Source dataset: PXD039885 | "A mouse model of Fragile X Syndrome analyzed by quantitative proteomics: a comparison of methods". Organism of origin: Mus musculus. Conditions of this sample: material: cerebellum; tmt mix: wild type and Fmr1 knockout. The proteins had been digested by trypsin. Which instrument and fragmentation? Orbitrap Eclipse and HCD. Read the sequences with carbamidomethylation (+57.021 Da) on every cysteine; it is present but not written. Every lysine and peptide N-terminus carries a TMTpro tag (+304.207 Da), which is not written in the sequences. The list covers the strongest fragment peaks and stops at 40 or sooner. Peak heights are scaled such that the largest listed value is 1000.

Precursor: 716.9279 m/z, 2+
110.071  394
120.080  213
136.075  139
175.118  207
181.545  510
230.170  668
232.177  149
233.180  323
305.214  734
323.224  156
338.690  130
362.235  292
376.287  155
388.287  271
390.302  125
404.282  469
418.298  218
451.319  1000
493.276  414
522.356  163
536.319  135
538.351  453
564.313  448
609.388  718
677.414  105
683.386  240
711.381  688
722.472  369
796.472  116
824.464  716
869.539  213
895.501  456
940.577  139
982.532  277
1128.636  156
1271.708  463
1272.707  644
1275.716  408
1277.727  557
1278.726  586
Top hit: GMAFLASK
Conf.: 0.99
Theoretical neutral mass: 1431.8405 Da | Precursor error: +0.5 ppm | Explained intensity: 51%
Interpreted peaks: 451.319 y1, 305.214 whole tag, 609.388 y3, 824.464 b5, 711.381 b4, 895.501 b6, 538.351 y2, 564.313 b3, 493.276 b2, 722.472 y4, 362.235 b1, 982.532 b7, 683.386 a4, 869.539 y5, 120.080 immonium F, 940.577 y6, 796.472 a5